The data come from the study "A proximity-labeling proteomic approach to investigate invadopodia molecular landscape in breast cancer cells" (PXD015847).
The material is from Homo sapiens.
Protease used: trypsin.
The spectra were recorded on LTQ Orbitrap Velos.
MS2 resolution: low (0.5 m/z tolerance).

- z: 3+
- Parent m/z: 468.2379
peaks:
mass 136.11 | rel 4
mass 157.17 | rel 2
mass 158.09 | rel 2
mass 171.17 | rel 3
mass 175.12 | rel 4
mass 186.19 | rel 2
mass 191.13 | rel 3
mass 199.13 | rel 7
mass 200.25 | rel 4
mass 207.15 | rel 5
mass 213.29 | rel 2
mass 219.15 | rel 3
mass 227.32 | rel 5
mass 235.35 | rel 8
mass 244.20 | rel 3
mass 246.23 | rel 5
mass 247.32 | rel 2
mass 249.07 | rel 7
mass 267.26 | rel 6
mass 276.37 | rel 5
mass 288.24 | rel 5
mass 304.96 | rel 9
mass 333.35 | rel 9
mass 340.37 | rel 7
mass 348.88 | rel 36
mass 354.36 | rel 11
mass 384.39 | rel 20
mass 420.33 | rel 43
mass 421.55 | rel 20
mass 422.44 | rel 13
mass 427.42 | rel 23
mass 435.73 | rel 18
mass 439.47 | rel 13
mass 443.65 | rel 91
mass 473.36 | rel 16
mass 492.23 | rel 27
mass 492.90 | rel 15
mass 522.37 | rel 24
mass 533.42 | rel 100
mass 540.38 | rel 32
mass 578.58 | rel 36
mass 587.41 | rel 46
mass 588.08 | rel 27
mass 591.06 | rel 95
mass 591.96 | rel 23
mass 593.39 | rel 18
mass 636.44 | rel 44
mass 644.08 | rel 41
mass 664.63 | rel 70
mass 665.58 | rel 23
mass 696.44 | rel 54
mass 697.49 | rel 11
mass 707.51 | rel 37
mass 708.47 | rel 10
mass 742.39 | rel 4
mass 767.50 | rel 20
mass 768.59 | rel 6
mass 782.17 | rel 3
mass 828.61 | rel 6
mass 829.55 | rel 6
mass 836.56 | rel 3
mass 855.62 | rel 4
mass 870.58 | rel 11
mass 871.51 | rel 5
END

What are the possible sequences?
1. KEGSSFAYISWK (prob. 99%)

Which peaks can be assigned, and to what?
- 136.11: immonium Y
- 267.26: y4 2+
- 333.35: y2
- 348.88: y5 2+
- 354.36: b7 2+
- 384.39: y6 2+
- 420.33: y3
- 435.73: b8 2+
- 492.23: b9 2+ or y8-H2O 2+
- 533.42: y4
- 636.44: b6
- 696.44: y5
- 697.49: y5 isotope
- 707.51: b7
- 708.47: b7 isotope
- 767.50: y6
- 768.59: y6 isotope
- 870.58: b8
- 871.51: b8 isotope

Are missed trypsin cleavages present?
1, namely after K1.

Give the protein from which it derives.
Peptide-N(4)-(N-acetyl-beta-glucosaminyl)asparagine amidase (NGLY1, Q96IV0), residues 543 to 554.